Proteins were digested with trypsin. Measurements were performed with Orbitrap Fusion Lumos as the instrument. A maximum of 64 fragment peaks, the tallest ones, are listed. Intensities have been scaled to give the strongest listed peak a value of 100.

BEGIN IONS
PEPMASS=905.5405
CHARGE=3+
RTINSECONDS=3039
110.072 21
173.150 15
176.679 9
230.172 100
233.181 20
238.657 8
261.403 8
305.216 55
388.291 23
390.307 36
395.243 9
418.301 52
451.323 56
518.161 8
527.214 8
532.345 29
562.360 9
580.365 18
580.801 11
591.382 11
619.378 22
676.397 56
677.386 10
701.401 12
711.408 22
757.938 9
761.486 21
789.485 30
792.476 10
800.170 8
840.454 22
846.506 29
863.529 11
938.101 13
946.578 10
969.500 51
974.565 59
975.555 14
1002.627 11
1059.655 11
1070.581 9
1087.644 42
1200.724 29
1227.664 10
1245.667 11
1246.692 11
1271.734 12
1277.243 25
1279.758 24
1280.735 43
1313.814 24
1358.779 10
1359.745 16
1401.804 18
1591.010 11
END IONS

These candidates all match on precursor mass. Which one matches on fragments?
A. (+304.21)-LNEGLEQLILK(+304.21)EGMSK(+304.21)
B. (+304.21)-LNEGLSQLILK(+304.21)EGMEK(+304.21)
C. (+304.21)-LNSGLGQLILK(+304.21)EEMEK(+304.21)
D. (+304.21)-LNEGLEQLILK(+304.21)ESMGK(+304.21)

(+304.21)-LNSGLGQLILK(+304.21)EEMEK(+304.21), labeled C. Looking at matched b and y ions, we get 3 for A, 5 for B, 18 for C and 3 for D.

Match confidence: 99%
Identified fragments: 305.216 = intact tag; 390.307 = a1; 418.301 = b1; 451.323 = y1; 532.345 = b2; 562.360 = y2-H2O; 580.365 = y2; 591.382 = a3; 619.378 = b3; 676.397 = b4; 701.401 = y6++; 711.408 = y3; 757.938 = y7++; 761.486 = a5; 789.485 = b5; 840.454 = y4; 846.506 = b6; 938.101 = b12++; 969.500 = y5; 974.565 = b7; 1002.627 = b13++; 1059.655 = a8; 1087.644 = b8; 1200.724 = b9; 1313.814 = b10; 1401.804 = y6